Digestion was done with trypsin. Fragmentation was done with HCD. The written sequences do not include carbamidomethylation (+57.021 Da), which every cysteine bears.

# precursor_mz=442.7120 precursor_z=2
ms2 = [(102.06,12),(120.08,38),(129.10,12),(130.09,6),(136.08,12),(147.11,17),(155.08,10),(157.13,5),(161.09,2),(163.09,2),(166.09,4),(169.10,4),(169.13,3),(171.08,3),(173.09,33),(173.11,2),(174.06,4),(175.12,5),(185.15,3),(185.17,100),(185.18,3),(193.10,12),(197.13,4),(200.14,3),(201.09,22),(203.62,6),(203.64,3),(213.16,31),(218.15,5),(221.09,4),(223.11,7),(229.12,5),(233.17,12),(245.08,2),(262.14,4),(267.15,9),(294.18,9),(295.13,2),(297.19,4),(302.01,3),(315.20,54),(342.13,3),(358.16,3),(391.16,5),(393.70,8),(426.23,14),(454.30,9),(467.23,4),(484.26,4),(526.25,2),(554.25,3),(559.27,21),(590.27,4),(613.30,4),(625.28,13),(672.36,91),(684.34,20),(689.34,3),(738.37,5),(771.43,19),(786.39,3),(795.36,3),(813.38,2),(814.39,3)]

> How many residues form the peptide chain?
A total of 7 residues.

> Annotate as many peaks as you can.
147.11 -> y1+ +K, 294.18 -> y2+ +F, 484.26 -> y3+ +W[Trp->Kynurenin], 613.30 -> y4+ +E, 684.34 -> y5+ +A, 813.38 -> y6+ +E, 201.09 -> b2+ +AE, 129.10 -> y1-H2O+, 130.09 -> y1-NH3+, 467.23 -> y3-NH3+, 795.36 -> y6-H2O+, 173.09 -> a2+, 391.16 -> int. AEW[Trp->Kynurenin], 102.06 -> imm E, 120.08 -> imm F

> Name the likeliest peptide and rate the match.
1) AEAEW[Trp->Kynurenin]FK, probability 90%

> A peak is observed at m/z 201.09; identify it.
Peak m/z 201.09 -> b2+: the first 2 residues (AE), charge 1+.

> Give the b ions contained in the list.
b2.

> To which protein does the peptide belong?
Titin (TTN, Q8WZ42), residues 13956 to 13962.

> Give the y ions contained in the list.
y1, y2, y3, y4, y5 and y6.